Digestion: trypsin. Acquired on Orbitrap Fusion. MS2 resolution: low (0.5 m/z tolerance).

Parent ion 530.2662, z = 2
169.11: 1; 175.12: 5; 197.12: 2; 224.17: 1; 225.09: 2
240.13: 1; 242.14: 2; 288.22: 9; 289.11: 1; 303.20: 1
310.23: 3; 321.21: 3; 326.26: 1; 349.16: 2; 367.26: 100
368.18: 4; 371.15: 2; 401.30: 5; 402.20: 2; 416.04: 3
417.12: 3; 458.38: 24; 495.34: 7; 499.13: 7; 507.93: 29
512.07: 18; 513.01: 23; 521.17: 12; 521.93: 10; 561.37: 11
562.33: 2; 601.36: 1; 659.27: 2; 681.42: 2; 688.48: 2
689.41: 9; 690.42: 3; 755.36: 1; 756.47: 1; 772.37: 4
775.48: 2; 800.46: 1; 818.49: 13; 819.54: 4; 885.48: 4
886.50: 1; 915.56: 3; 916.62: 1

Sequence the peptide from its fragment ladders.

Since the precursor at m/z 530.2662 has charge 2+, its neutral mass is 1058.518 Da.

y series, reading in from the C-terminus, initial value water plus a proton (19.018):
y1 175.12: +156.10 = R
y2 288.22: +113.10 = L/I
y3 401.30: +113.08 = L/I
y4 561.37: +160.07 = C(+57.02)
y5 689.41: +128.04 = K/Q
y6 818.49: +129.08 = E
y7 915.56: +97.07 = P
Delta mass, final y ion to intact peptide (MH+): 143.97 = S with the terminal +57.02

b-ion series, N-terminus onward, starting at 1.007 (a proton):
b2 242.14: +241.13 = a gap that may be K/Q + L/I (this step gives no order)
b4 499.13: +256.99 = a gap that may be A + W, or C(+57.02) + P, or E + K/Q, or R + T (this step gives no order)
b5 659.27: +160.14 = C(+57.02)
b6 772.37: +113.10 = L/I
b7 885.48: +113.11 = L/I
Whole peptide (MH+, less water) minus the last b ion: 156.03 = R

The peptide matched here is (+57.02)-SPEQC(+57.02)ILR; its mass is calculated as 1058.518 Da. The ladders do not distinguish L from I or K from Q.

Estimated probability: 0.85
Interpreted peaks: 458.38 y7^2, 818.49 y6, 521.17 parent-H2O^2, 561.37 y4, 689.41 y5, 288.22 y2, 499.13 b4, 175.12 y1, 401.30 y3, 819.54 y6 13C, 885.48 b7, 772.37 b6, 915.56 y7, 690.42 y5 13C, 225.09 b2-NH3, 562.33 y4 13C, 242.14 b2, 659.27 b5, 402.20 y3 13C, 916.62 y7 13C, 886.50 b7 13C